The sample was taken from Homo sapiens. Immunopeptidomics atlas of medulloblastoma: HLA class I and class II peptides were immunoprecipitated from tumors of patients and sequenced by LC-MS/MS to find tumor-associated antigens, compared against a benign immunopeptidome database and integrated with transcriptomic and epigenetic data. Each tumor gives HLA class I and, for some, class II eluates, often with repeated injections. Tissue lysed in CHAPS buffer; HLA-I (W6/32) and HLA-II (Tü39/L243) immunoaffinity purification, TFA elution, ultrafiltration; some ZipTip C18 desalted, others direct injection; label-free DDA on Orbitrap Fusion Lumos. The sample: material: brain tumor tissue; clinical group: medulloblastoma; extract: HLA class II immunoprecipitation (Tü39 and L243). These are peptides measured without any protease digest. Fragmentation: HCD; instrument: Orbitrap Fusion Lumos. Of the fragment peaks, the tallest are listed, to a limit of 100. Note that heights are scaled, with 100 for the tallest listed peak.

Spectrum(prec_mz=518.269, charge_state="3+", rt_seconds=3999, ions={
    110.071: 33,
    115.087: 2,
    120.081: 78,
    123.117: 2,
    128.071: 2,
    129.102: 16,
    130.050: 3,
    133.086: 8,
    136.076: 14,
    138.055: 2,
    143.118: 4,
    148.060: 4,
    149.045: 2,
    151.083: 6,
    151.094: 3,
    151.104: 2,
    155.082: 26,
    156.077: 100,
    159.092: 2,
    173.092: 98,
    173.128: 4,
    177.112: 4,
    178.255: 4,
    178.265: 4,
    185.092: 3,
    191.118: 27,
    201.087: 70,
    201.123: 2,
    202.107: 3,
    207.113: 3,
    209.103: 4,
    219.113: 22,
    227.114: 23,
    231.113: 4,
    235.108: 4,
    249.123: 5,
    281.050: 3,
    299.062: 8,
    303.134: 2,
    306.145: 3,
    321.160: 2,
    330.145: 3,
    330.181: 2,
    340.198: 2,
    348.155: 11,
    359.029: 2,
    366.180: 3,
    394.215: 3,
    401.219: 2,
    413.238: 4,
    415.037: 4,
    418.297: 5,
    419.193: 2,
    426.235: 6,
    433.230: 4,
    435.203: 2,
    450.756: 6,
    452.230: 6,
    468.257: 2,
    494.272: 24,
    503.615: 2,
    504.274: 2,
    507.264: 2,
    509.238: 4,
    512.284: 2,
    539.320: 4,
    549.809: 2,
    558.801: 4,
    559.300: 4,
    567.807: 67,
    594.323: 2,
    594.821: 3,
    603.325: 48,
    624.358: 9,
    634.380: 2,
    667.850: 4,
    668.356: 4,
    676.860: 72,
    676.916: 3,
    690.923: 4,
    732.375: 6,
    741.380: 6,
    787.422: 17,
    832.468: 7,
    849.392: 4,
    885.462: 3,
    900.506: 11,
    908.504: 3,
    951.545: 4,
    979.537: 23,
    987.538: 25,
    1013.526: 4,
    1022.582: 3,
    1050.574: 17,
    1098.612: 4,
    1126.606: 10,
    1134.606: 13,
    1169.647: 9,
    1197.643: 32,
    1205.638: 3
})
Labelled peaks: immonium H (110.07), immonium F (120.08), immonium Y (136.08), y(1) (156.08), a(2) (173.09), internal SL-28 (173.13), internal FA-28 (191.12), b(2) (201.09), internal SL (201.12), internal FS-28 (207.11), y(2)-18 (209.10), internal FA (219.11), y(2) (227.11), internal FS (235.11), internal AFS (306.15), b(3)-18 (330.15), y(3) (340.20), b(3) (348.16), internal FAF (366.18), y(6)^2 (394.22), b(4) (419.19), y(7)^2 (450.76), y(4) (468.26), y(8)^2 (494.27), y(9)-18^2 (558.80), y(9)-18^2 iso1 (559.30), y(9)^2 (567.81), y(10)-18^2 (594.32), y(10)-18^2 iso1 (594.82), y(10)^2 (603.33), y(5) (624.36), y(11)-18^2 (667.85), y(11)-18^2 iso1 (668.36), y(11)^2 (676.86), y(12)-18^2 (732.38), y(12)^2 (741.38), y(6) (787.42), y(7) (900.51), y(8) (987.54), y(9) (1134.61), y(10) (1205.64)
Likeliest peptide: AEFAFSLYRQLAH, probability 99%
Modifications: none; Bond coverage: 12 of 12; Measured neutral mass: 1551.785 Da; Order taken from the database: none